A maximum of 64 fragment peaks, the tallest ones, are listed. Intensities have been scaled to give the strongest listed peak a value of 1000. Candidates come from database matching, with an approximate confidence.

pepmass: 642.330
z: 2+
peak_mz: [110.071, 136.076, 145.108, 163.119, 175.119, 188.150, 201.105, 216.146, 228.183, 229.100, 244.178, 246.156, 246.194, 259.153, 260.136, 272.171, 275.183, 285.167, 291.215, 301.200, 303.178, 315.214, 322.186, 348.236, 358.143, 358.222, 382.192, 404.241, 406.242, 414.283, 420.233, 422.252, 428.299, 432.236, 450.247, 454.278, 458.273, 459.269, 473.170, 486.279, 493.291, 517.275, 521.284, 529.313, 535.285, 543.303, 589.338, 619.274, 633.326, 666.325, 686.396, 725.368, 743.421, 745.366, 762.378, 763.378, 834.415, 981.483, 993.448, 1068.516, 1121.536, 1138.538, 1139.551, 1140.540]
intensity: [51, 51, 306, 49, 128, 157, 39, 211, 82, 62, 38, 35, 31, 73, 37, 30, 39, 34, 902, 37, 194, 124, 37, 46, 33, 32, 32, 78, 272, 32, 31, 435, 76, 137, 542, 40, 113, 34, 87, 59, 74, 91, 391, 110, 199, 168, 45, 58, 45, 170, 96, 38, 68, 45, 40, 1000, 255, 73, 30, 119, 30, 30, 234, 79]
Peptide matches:
* (+144.10)-ASFAPMEDK(+144.10) [high, 99%]
Modifications: an iTRAQ 4-plex tag on the N-terminus and an iTRAQ 4-plex tag on K9
Molecular formula: C51[13C]6H90N12[15N]2O17S
Monoisotopic mass: 1282.6471 Da
Share of listed intensity explained: 72%
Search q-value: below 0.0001
Order not shown by the fragments: none
Interpreted peaks: 763.38 y5; 291.22 y1; 450.25 b3; 422.25 a3; 521.28 b4; 145.11 tag ion; 406.24 y2; 834.42 y6; 216.15 b1; 535.29 y3; 303.18 b2; 666.33 y4; 188.15 a1; 432.24 b3-H2O; 1068.52 y8; 517.28 y3-H2O; 473.17 internal PMED; 493.29 a4; 981.48 y7; 229.10 internal PM; 633.33 precursor-H2O++; 745.37 y5-H2O; 201.11 internal PM-CO; 275.18 a2; 285.17 b2-H2O; 358.14 internal PME; 382.19 y5++; 993.45 b8

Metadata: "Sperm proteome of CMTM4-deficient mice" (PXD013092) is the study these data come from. This one is from Mus musculus. The sample: material: sperm; itraq mix: Cmtm4 knockout and wild type. Protease: trypsin. MS instrument: Q Exactive.